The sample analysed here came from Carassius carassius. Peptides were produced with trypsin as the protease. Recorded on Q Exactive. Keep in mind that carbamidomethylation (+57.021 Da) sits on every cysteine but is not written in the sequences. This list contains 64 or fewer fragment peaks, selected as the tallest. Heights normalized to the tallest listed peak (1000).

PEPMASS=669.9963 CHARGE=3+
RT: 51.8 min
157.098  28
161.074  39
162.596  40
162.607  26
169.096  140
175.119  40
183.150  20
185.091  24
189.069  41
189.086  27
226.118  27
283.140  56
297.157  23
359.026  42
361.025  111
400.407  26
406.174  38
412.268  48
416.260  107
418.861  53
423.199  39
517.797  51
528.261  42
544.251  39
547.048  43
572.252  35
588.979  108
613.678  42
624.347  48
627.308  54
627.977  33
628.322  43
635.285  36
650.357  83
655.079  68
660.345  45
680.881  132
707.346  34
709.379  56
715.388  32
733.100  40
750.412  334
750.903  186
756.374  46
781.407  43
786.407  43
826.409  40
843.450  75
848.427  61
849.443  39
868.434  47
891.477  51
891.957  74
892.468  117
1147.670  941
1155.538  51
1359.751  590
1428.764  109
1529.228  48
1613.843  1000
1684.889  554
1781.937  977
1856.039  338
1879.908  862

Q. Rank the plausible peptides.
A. GAPANAS[Phospho]PDLPLRHDQIR
Conf.: near certain

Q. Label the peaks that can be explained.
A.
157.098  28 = unknown
161.074  39 = unknown
162.596  40 = unknown
162.607  26 = unknown
169.096  140 = internal AP
175.119  40 = y1+
183.150  20 = unknown
185.091  24 = unknown
189.069  41 = unknown
189.086  27 = unknown
226.118  27 = b3+
283.140  56 = internal PAN
297.157  23 = b4+
359.026  42 = unknown
361.025  111 = unknown
400.407  26 = unknown
406.174  38 = unknown
412.268  48 = unknown
416.260  107 = y3+
418.861  53 = unknown
423.199  39 = unknown
517.797  51 = y8++
528.261  42 = unknown
544.251  39 = unknown
547.048  43 = unknown
572.252  35 = unknown
588.979  108 = unknown
613.678  42 = unknown
624.347  48 = unknown
627.308  54 = y16+++
627.977  33 = unknown
628.322  43 = unknown
635.285  36 = unknown
650.357  83 = unknown
655.079  68 = unknown
660.345  45 = unknown
680.881  132 = unknown
707.346  34 = unknown
709.379  56 = unknown
715.388  32 = unknown
733.100  40 = unknown
750.412  334 = y13-H3PO4++
750.903  186 = unknown
756.374  46 = unknown
781.407  43 = unknown
786.407  43 = unknown
826.409  40 = unknown
843.450  75 = unknown
848.427  61 = unknown
849.443  39 = unknown
868.434  47 = unknown
891.477  51 = y16-H3PO4++
891.957  74 = unknown
892.468  117 = unknown
1147.670  941 = y9+
1155.538  51 = unknown
1359.751  590 = y11+
1428.764  109 = y12-H3PO4+
1529.228  48 = unknown
1613.843  1000 = y14-H3PO4+
1684.889  554 = y15-H3PO4+
1781.937  977 = y16-H3PO4+
1856.039  338 = unknown
1879.908  862 = y16+